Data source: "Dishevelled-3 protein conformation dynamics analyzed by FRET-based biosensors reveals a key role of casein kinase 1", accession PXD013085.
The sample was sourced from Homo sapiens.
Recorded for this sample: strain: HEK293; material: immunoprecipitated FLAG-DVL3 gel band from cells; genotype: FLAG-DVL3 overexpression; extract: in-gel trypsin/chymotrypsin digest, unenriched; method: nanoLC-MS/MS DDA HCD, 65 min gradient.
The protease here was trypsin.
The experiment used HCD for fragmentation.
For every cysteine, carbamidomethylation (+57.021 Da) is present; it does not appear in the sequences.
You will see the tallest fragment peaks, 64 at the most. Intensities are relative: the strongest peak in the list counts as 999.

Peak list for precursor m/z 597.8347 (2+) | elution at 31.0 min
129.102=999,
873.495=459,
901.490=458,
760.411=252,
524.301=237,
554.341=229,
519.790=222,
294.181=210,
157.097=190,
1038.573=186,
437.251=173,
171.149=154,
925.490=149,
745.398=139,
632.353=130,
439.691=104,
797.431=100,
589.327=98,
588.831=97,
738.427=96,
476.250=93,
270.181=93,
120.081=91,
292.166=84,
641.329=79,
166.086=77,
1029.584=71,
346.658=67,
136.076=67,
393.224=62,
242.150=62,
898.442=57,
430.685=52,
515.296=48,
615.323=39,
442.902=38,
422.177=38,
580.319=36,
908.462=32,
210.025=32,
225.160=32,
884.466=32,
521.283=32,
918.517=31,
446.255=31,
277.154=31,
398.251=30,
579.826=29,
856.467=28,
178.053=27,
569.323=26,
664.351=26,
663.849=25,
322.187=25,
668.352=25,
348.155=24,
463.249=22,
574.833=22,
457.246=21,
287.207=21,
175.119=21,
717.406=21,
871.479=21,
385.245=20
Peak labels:
166.086: y1
294.181: y2
457.246: y3
641.329: y5
797.431: y6
925.490: y7
463.249: y7^2
1038.573: y8
519.790: y8^2
569.323: y9^2
157.097: b2
270.181: b3
554.341: b5
738.427: b7
901.490: b8
1029.584: b9
515.296: b9^2
277.154: y2-NH3
908.462: y7-NH3
884.466: b8-NH3
129.102: a2
873.495: a8
588.831: precursor-H2O^2
589.327: precursor-NH3^2
242.150: int(LQ)
292.166: int(YK)
348.155: int(PSY)
398.251: int(LQR)
476.250: int(PSYK)
120.081: imm F
136.076: imm Y
ID: GVLQRPSYKF (99%)
PTMs: none
Elemental formula: C56H87N15O14
From protein: Segment polarity protein dishevelled homolog DVL-3 (DVL3, Q92997)
Precursor neutral mass: 1193.655 Da
Peptide ends: one end was not made by the enzyme
Residues the ladder does not order: P6-S7